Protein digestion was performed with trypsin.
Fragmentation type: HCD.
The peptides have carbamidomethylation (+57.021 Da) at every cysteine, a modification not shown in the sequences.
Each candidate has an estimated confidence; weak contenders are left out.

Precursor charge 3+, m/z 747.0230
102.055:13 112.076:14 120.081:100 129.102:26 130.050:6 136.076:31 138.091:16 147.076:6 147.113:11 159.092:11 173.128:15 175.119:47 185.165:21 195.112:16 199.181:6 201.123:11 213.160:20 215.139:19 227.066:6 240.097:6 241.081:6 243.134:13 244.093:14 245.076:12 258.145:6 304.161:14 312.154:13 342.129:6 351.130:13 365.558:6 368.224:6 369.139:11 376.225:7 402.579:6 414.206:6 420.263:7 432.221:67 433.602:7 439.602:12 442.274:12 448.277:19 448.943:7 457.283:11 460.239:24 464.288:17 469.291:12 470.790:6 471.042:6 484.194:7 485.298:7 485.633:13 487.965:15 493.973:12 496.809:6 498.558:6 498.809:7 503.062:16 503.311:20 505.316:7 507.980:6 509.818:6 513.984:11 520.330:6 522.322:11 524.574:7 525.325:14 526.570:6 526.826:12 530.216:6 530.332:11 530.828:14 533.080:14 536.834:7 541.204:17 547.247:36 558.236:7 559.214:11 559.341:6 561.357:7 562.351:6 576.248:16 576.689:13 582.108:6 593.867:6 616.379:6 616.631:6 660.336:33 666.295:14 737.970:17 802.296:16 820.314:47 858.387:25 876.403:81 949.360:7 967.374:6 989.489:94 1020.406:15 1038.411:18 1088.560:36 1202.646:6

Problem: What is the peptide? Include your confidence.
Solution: {"QSCTVEDFALVLESIDQER": "99%"}

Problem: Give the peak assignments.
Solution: {"imm E": 102.06, "imm F": 120.08, "TV-CO internal": 173.13, "y1": 175.12, "LV-CO internal": 185.17, "TV internal": 201.12, "LV internal": 213.16, "LE-CO internal": 215.14, "ED-H2O internal": 227.07, "LE internal": 243.13, "DQ internal": 244.09, "ED internal": 245.08, "y2": 304.16, "y3-H2O": 414.21, "y3": 432.22, "y4-NH3": 530.22, "y4": 547.25, "b5-H2O": 558.24, "b5-NH3": 559.21, "b5": 576.25, "y5": 660.34, "b7-H2O": 802.30, "b7": 820.31, "y7-H2O": 858.39, "y7": 876.40, "b8-H2O": 949.36, "b8": 967.37, "y8": 989.49, "b9-H2O": 1020.41, "b9": 1038.41, "y9": 1088.56}